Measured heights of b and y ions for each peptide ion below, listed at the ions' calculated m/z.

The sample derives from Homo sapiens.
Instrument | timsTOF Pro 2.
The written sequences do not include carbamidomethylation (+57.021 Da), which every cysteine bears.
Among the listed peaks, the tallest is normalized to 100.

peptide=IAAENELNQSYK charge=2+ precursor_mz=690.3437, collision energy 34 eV
397.208	56 y_3+
628.294	51 b_6+
639.310	69 y_5+
752.394	80 y_6+
881.436	100 y_7+
995.479	36 y_8+
1070.511	39 b_10+
1124.522	66 y_9+
1195.559	36 y_10+
1266.596	10 y_11+

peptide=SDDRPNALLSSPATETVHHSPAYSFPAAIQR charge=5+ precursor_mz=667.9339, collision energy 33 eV
328.198	20 y_6++
343.149	14 b_6++
378.667	12 b_7++
401.732	15 y_7++
416.262	12 y_3+
435.209	8 b_8++
474.194	13 b_4+
487.299	19 y_4+
491.751	14 b_9++
526.780	14 y_9++
558.336	42 y_5+
571.247	8 b_5+
654.341	18 y_12++
655.389	100 y_6+
662.828	15 b_13++
756.327	38 b_7+
791.400	15 y_14++
802.457	7 y_7+
840.934	5 y_15++
869.411	8 b_8+
889.489	9 y_8+
946.461	6 b_18++
955.979	2 y_17++
982.495	10 b_9+
1006.503	15 y_18++
1042.021	12 y_19++
1052.552	4 y_9+
1058.506	3 b_20++
1069.527	23 b_10+
1090.548	24 y_20++
1123.589	4 y_10+
1156.559	17 b_11+
1220.642	4 y_11+
1307.674	3 y_12+

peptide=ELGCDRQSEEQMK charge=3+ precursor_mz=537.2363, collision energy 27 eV
278.153	11 y_2+
518.248	13 y_8++
535.254	20 y_4+
575.761	100 y_9++
655.777	24 y_10++
664.297	14 y_5+
666.778	23 b_11++
684.288	87 y_11++
732.298	22 b_12++
740.830	37 y_12++
751.329	17 y_6+
879.388	12 y_7+

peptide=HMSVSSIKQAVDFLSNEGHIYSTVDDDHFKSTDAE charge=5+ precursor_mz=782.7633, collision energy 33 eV
219.098	39 y_2+
269.107	47 b_2+
435.172	18 y_4+
455.207	27 b_4+
467.717	55 y_8++
499.758	76 b_9++
535.277	56 b_10++
582.744	100 y_10++
629.271	42 b_6+
640.257	44 y_11++
642.324	55 b_12++
650.299	36 y_6+
715.858	54 b_13++
740.315	45 y_13++
742.355	58 b_7+
783.831	41 y_14++
797.368	46 y_7+
865.363	63 y_15++
870.450	41 b_8+
872.938	81 b_16++
921.905	40 y_16++
934.427	68 y_8+
937.459	38 b_17++
965.970	58 b_18++
990.435	90 y_17++
998.509	24 b_9+
1018.945	46 y_18++
1049.453	31 y_9+
1083.467	42 y_19++
1140.488	49 y_20++
1184.004	50 y_21++

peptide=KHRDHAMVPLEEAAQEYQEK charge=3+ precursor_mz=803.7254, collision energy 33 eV
373.196	31 b_6++
404.214	13 y_3+
438.716	63 b_7++
488.251	100 b_8++
536.777	72 b_9++
537.289	17 b_4+
567.277	34 y_4+
593.319	25 b_10++
612.773	23 y_10++
657.840	70 b_11++
674.348	18 b_5+
696.320	23 y_5+
717.841	87 y_12++
722.362	31 b_12++
745.385	29 b_6+
757.880	77 b_13++
767.375	12 y_13++
793.399	41 b_14++
824.378	40 y_6+
868.414	13 y_15++
876.426	7 b_7+
895.416	40 y_7+
936.943	21 y_16++
966.453	12 y_8+
975.494	40 b_8+
1003.481	3 b_17++
1067.510	17 b_18++
1072.507	29 y_18++
1095.495	23 y_9+
1132.032	30 b_19++
1141.037	11 y_19++
1185.631	14 b_10+
1224.538	18 y_10+
1337.622	4 y_11+
1434.675	27 y_12+

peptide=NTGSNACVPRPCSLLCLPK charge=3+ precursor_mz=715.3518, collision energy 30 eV
216.098	4 b_2+
244.166	19 y_2+
273.119	32 b_3+
474.194	14 b_5+
545.231	21 b_6+
622.336	33 y_10++
630.364	30 y_5+
670.862	100 y_11++
720.397	25 y_12++
743.448	3 y_6+
800.412	37 y_13++
804.331	18 b_8+
835.931	52 y_14++
892.952	69 y_15++
894.403	20 b_16++
936.468	23 y_16++
964.979	66 y_17++
1087.564	12 y_9+

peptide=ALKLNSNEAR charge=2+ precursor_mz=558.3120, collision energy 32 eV
246.156	12 y_2+
375.199	32 y_3+
426.307	42 b_4+
540.350	26 b_5+
576.274	32 y_5+
690.317	100 y_6+
803.401	81 y_7+
931.496	24 y_8+

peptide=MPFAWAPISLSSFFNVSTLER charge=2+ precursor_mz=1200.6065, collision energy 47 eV
376.169	21 b_3+
605.325	22 y_5+
633.285	33 b_5+
704.323	36 b_6+
818.437	20 y_7+
914.459	50 b_8+
965.505	24 y_8+
1001.491	14 b_9+
1112.573	23 y_9+
1114.575	17 b_10+
1201.607	100 b_11+
1286.638	21 y_11+
1399.722	23 y_12+
1696.891	30 y_15+